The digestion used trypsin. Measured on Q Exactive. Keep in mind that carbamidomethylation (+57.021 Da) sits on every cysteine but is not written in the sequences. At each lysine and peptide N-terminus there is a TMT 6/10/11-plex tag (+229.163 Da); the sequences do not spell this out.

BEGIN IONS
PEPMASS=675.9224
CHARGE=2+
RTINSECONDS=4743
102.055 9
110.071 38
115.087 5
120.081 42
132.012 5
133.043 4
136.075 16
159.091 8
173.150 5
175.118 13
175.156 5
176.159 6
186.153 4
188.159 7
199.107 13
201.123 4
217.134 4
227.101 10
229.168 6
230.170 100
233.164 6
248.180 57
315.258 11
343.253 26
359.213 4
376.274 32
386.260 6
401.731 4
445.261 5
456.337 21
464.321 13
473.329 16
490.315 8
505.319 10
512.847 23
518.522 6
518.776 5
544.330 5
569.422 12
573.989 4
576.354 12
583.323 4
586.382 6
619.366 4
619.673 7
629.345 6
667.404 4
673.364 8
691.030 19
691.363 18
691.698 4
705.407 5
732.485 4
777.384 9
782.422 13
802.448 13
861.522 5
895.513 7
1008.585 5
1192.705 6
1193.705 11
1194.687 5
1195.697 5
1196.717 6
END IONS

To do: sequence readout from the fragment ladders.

The neutral mass of the precursor (m/z 675.9224, 2+) is 1349.830 Da.

y ions read from the C-terminal end; the starting point is water plus a proton (19.018):
y1 376.274: +357.256 = K(+229.16)
y2 490.315: +114.041 = N
y3 619.366: +129.051 = E
y4 782.422: +163.056 = Y
y5 895.513: +113.091 = L/I
y6 1008.585: +113.072 = L/I
The last y ion falls 342.25 short of MH+, which corresponds to L/I with the terminal +229.16

b ions read from the N-terminal end; the starting point is a proton (1.007):
b1 343.253: +342.246 = L/I with the terminal +229.16
b2 456.337: +113.084 = L/I
b3 569.422: +113.085 = L/I
b4 732.485: +163.063 = Y
b5 861.522: +129.037 = E
MH+ - H2O - last b ion: 471.30 = a gap consistent with K(+229.16) + N

The peptide assignment is LLIYENK, for which the calculated mass is 1349.832 Da. The masses do not tell L from I, so that choice is not read from the ladders.

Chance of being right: 99%
Peak annotations: imm E = 102.055; imm Y = 136.075; cleaved tag = 230.170; a1 = 315.258; b1 = 343.253; y1 = 376.274; b2 = 456.337; y2 = 490.315; b3 = 569.422; y3 = 619.366; p-NH3(2+) = 667.404; b4 = 732.485; y4 = 782.422; b5 = 861.522; y5 = 895.513; y6 = 1008.585